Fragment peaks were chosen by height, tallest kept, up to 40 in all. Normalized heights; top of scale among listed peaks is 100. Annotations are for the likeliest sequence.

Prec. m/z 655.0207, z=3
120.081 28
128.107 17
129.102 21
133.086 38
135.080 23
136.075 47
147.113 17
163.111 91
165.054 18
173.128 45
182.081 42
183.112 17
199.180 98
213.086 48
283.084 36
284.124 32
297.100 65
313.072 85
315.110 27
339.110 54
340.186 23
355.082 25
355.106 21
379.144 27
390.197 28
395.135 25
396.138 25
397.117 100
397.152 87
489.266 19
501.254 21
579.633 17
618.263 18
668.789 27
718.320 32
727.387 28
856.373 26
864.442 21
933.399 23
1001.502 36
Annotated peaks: y1 147.11; y3 390.20; y4 489.27; y7 864.44; y8 1001.50; y8++ 501.25; y12++ 727.39; y15+++ 579.63; y1-H2O 129.10; a2 199.18; internal PDA 284.12; internal PEL 340.19; F immonium 120.08
Peptide candidates:
1. LIPDAPELIHDFLVNEK - very likely, 90%
Mass error: -3.0 ppm | Explained intensity: 26% | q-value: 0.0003 | Protein: Coatomer subunit beta (COPB1, P53618) | Protein positions: 169-185 | Specificity: one end was not made by the enzyme | Residues whose order the peaks leave open: P3-A5, P6-I9, D11-L13, N15-E16

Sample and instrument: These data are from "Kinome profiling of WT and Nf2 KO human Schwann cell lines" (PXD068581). Organism: Homo sapiens. Enzyme used for proteolysis: trypsin. Acquired on Q Exactive HF with HCD.